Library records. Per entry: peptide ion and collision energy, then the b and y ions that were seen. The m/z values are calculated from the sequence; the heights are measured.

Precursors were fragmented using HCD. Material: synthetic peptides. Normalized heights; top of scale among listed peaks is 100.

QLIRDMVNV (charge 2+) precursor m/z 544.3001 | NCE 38
mz:118.0863 ab:42 [y1]
mz:232.1292 ab:60 [y2]
mz:242.1499 ab:18 [b2]
mz:313.6847 ab:8 [b5^2+]
mz:355.2340 ab:4 [b3]
mz:379.2049 ab:4 [b6^2+]
mz:485.7606 ab:6 [b8^2+]
mz:511.3351 ab:14 [b4]
mz:626.3621 ab:78 [b5]
mz:733.3661 ab:16 [y6]
mz:757.4025 ab:100 [b6]
mz:846.4502 ab:66 [y7]
mz:856.4709 ab:58 [b7]
mz:959.5342 ab:14 [y8]
mz:970.5139 ab:28 [b8]

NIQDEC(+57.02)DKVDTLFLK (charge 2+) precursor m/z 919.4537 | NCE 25
mz:147.1128 ab:41 [y1]
mz:228.1343 ab:46 [b2]
mz:260.1969 ab:53 [y2]
mz:356.1928 ab:32 [b3]
mz:407.2653 ab:57 [y3]
mz:471.2198 ab:21 [b4]
mz:520.3494 ab:18 [y4]
mz:621.3970 ab:52 [y5]
mz:659.7827 ab:23 [b11^2+]
mz:736.4240 ab:36 [y6]
mz:741.8609 ab:20 [y12^2+]
mz:805.8901 ab:100 [y13^2+]
mz:862.4322 ab:37 [y14^2+]
mz:875.3199 ab:27 [b7]
mz:963.5873 ab:39 [y8]
mz:1078.6143 ab:17 [y9]
mz:1217.5103 ab:54 [b10]
mz:1238.6449 ab:38 [y10]
mz:1318.5580 ab:24 [b11]
mz:1367.6875 ab:22 [y11]
mz:1431.6421 ab:23 [b12]
mz:1482.7145 ab:36 [y12]
mz:1578.7104 ab:17 [b13]
mz:1610.7731 ab:29 [y13]

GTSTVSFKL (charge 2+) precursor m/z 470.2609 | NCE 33
mz:132.1019 ab:16 [y1]
mz:159.0764 ab:46 [b2]
mz:260.1969 ab:86 [y2]
mz:297.1865 ab:4 [y5^2+]
mz:347.1561 ab:2 [b4]
mz:404.7136 ab:3 [b8^2+]
mz:407.2653 ab:28 [y3]
mz:494.2973 ab:100 [y4]
mz:593.3657 ab:56 [y5]
mz:694.4134 ab:30 [y6]
mz:781.4454 ab:61 [y7]

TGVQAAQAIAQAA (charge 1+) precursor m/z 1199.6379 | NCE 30
mz:159.0764 ab:2 [b2]
mz:258.1448 ab:8 [b3]
mz:289.1506 ab:5 [y3]
mz:360.1878 ab:2 [y4]
mz:386.2034 ab:23 [b4]
mz:457.2405 ab:36 [b5]
mz:528.2776 ab:50 [b6]
mz:656.3362 ab:38 [b7]
mz:727.3734 ab:100 [b8]
mz:840.4574 ab:34 [b9]
mz:911.4945 ab:20 [b10]
mz:1039.5531 ab:6 [b11]
mz:1110.5902 ab:6 [b12]